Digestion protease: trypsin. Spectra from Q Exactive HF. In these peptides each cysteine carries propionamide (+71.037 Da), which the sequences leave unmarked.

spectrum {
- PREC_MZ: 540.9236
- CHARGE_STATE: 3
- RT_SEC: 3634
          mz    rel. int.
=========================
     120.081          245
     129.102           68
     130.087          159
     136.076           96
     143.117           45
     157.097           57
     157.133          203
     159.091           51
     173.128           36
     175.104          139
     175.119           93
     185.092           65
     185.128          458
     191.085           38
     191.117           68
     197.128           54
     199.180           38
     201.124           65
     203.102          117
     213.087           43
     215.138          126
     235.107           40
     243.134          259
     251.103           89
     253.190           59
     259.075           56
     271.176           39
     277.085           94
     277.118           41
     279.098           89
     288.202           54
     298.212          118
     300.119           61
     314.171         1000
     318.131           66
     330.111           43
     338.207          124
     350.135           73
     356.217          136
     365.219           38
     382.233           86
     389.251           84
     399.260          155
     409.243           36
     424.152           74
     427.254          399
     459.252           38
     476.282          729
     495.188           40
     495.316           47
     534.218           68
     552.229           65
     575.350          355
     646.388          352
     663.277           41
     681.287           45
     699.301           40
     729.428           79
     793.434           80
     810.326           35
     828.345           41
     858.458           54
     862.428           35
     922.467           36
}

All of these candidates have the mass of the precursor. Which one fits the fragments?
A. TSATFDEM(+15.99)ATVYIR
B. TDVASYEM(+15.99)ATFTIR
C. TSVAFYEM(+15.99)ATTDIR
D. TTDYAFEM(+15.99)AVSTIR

Candidate D.

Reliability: high, 99%
Interpreted peaks: 120.08 F immonium; 136.08 Y immonium; 175.12 y1; 185.09 b2-H2O; 203.10 b2; 271.18 y2-NH3; 288.20 y2; 300.12 b3-H2O; 318.13 b3; 350.14 int DYA; 389.25 y3; 424.15 int FEM(+15.99); 459.25 y4-NH3; 476.28 y4; 495.19 int AFEM(+15.99); 534.22 b5-H2O; 552.23 b5; 575.35 y5; 646.39 y6; 681.29 b6-H2O; 699.30 b6; 729.43 y7-CH4SO; 793.43 y7; 810.33 b7-H2O; 828.35 b7; 922.47 y8